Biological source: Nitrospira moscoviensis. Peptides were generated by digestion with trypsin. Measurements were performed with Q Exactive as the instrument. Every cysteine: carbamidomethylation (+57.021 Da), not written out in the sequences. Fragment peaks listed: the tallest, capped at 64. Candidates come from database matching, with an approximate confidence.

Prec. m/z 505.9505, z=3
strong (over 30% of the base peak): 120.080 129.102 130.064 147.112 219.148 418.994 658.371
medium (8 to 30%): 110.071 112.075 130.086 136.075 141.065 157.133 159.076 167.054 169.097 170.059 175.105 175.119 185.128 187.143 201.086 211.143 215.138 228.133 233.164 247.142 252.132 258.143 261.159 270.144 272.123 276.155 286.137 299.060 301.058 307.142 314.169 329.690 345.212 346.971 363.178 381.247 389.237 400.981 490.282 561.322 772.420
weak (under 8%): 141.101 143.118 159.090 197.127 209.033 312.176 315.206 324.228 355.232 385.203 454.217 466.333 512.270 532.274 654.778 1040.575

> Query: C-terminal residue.
That is lysine (K).

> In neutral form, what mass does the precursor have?
1514.830 Da, i.e. (m/z − 1.00728) × 3.

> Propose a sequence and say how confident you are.
VFIAEALNPATIEK (confident, 99%)

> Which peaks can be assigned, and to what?
120.080 = imm. F; 129.102 = y1-18; 130.086 = y1-17; 147.112 = y1; 219.148 = a2; 247.142 = b2; 252.132 = internal-PAT-18; 258.143 = y2-18; 270.144 = internal-PAT; 272.123 = internal-AEA; 276.155 = y2; 314.169 = internal-IAE; 329.690 = y6^2; 385.203 = internal-IAEA; 389.237 = y3; 490.282 = y4; 512.270 = internal-PATIE; 561.322 = y5; 658.371 = y6; 772.420 = y7

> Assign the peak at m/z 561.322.
mz=561.322; ion=y5; description=the last 5 residues (ATIEK), charge 1+